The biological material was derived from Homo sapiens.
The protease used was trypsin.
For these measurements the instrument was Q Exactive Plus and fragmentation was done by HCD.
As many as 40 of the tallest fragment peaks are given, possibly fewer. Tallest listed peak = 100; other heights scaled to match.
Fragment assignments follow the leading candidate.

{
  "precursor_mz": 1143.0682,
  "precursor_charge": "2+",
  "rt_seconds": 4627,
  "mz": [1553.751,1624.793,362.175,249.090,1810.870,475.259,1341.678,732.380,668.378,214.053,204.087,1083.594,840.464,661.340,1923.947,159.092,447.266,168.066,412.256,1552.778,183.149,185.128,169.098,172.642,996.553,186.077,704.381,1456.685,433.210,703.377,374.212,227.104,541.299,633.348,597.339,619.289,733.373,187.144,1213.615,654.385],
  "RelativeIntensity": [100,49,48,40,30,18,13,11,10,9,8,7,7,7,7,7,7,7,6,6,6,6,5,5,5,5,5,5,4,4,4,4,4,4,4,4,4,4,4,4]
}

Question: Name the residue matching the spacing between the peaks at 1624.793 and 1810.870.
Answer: The difference is 186.077, which corresponds to tryptophan (W), residue mass 186.079.

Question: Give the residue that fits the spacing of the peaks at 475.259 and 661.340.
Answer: Delta = 186.081; match: tryptophan (W) (residue mass 186.079).

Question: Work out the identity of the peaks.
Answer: 185.13 y(1), 412.26 y(3), 541.30 y(4), 654.39 y(5), 840.46 y(6), 996.55 y(8), 1083.59 y(9), 1341.68 y(11), 1456.69 y(12), 1553.75 y(13), 1624.79 y(14), 1810.87 y(15), 1923.95 y(16), 249.09 b(2), 362.18 b(3), 475.26 b(4), 661.34 b(5), 732.38 b(6), 597.34 b(5)-CH4SO, 668.38 b(6)-CH4SO, 447.27 a(4), 633.35 a(5), 704.38 a(6), 169.10 internal-AP, 374.21 internal-M[Oxidation]IL, 159.09 W immonium

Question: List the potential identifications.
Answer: TM[Oxidation]ILWAPDEESGVWLEQVR[Label:13C(6)15N(4)], probability 99%

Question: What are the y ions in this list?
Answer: y1, y3, y4, y5, y6, y8, y9, y11, y12, y13, y14, y15 and y16.

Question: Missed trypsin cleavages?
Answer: Count: 0.

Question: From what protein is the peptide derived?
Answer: Elongator complex protein 2 (ELP2, Q6IA86), residues 315 to 333.